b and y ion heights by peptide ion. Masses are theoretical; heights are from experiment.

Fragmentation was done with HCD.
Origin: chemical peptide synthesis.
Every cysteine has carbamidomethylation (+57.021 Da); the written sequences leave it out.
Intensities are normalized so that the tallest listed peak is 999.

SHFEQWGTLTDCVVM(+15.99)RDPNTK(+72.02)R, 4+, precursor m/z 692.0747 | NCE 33
175.119	181	y1
225.098	595	b2
344.193	30	y5^2
372.167	241	b3
375.235	23	y2
408.177	34	b6^2
436.688	43	b7^2
476.283	37	y3
479.757	66	y7^2
487.212	60	b8^2
501.209	207	b4
553.275	124	y8^2
590.326	33	y4
594.278	25	b10^2
602.809	371	y9^2
629.268	537	b5
651.791	12	b11^2
652.343	180	y10^2
687.378	999	y5
802.405	41	y6
815.347	187	b6
864.393	40	b21^3
872.369	195	b7
973.416	196	b8
975.972	128	y16^2
1086.500	46	b9
1187.548	21	b10
1196.028	49	b20^2

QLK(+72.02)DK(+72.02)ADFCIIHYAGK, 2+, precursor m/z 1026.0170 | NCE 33
147.113	150	y1
204.134	320	y2
242.150	235	b2
275.171	401	y3
438.235	606	y4
442.266	242	b3
557.293	200	b4
575.294	999	y5
688.378	388	y6
801.462	108	y7

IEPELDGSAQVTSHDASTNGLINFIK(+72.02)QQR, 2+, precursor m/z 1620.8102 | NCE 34
175.119	464	y1
243.134	173	b2
303.178	277	y2
340.187	346	b3
431.236	451	y3
469.229	75	b4
631.352	881	y4
744.436	348	y5
841.394	97	b8
891.505	298	y6
912.431	148	b9
1005.548	999	y7
1040.490	137	b10
1118.632	422	y8
1139.558	117	b11
1231.716	123	y9
1240.606	73	b12
1272.644	386	y23^2
1288.737	538	y10
1402.780	279	y11
1499.747	362	y27^2
1503.828	190	y12
1579.724	168	b15
1590.860	333	y13
1650.761	95	b16
1661.897	576	y14
1776.924	304	y15
1913.983	197	y16

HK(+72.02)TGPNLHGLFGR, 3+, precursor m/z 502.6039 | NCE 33
175.119	63	y1
232.140	40	y2
248.629	7	b4^2
297.156	28	b5^2
338.182	369	b2
343.690	307	y6^2
354.177	24	b6^2
379.209	101	y3
400.232	27	y7^2
410.719	22	b7^2
439.230	52	b3
457.254	26	y8^2
479.249	43	b8^2
492.293	123	y4
496.251	111	b4
505.780	109	y9^2
507.759	67	b9^2
534.291	136	y10^2
549.314	999	y5
564.301	13	b10^2
584.815	177	y11^2
637.836	6	b11^2
666.346	10	b12^2
684.873	91	y12^2
686.373	503	y6
707.347	284	b6
799.457	83	y7
820.431	258	b7
913.500	50	y8
1010.553	36	y9
1067.574	76	y10
1168.622	31	y11

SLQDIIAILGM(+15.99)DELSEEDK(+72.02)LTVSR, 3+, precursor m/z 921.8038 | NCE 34
175.119	255	y1
201.123	999	b2
262.151	158	y2
329.182	125	b3
361.219	108	y3
444.209	141	b4
462.267	204	y4
557.293	86	b5
575.351	170	y5
670.377	33	b6
741.414	60	b7
775.467	109	y6
890.494	69	y7
1019.537	109	y8
1148.579	55	y9
1235.611	233	y10
1348.695	73	y11